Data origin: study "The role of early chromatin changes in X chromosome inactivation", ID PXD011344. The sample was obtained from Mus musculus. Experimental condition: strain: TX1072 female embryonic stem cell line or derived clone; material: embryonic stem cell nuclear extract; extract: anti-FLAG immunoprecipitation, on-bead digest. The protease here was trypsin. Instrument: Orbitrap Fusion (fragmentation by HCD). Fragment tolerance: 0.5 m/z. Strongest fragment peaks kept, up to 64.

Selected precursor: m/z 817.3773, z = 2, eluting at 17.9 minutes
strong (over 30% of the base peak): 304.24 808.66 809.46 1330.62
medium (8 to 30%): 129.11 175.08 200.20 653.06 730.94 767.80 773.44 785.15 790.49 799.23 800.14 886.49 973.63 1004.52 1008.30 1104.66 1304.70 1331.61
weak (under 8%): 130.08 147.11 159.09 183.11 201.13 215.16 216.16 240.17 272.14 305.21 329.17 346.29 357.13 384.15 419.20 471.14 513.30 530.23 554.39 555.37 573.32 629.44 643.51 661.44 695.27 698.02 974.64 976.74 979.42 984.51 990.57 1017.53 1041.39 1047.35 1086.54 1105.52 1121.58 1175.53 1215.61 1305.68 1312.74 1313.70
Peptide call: QVREMEAELEDER
Confidence: almost certain
Alternatives: nothing close
Calculated mass: 1632.7413 Da; Precursor error: -0.8 ppm; Explained intensity: 54%; Cleavages seen: 10 of 12; Source protein: Myosin-9 (Myh9, Q8VDD5); Precursor neutral mass: 1632.740 Da
Fragment assignments:
175.08 y1
304.24 y2
419.20 y3
661.44 y5
790.49 y6
990.57 y8
1121.58 y9
384.15 b3
513.30 b4
773.44 b6
973.63 b8
1086.54 b9
1215.61 b10
1330.62 b11
530.23 y4-H2O
643.51 y5-H2O
1104.66 y9-NH3
1312.74 b11-H2O
1313.70 b11-NH3
200.20 a2
808.66 p-H2O²⁺
974.64 b8 isotope
1105.52 y9-NH3 isotope
1331.61 b11 isotope